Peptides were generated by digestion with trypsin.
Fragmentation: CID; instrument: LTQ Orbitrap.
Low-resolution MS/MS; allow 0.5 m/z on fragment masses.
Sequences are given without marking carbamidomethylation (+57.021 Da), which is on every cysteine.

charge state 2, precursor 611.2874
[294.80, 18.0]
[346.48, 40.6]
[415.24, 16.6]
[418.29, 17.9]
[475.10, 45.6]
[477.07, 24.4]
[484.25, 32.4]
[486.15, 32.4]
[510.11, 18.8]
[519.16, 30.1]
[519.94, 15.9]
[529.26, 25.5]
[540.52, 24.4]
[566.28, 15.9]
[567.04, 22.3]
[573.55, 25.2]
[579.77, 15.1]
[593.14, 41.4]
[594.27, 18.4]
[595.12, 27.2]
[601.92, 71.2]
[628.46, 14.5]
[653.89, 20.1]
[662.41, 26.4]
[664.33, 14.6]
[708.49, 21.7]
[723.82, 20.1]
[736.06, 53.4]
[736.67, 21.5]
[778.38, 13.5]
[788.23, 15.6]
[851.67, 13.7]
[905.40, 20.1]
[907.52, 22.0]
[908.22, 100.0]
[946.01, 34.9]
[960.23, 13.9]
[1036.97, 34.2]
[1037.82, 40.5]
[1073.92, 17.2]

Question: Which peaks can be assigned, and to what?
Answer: y6 736.06; y8 +GD 908.22; y9 +E 1036.97; y9++ 519.16; b5 486.15; b9 946.01; p-H2O++ 601.92

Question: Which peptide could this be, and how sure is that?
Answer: ALEGDPAYEEK, probability 99%

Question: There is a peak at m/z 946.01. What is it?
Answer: It is b9 at m/z 946.01: the first 9 residues (ALEGDPAYE), charge 1+.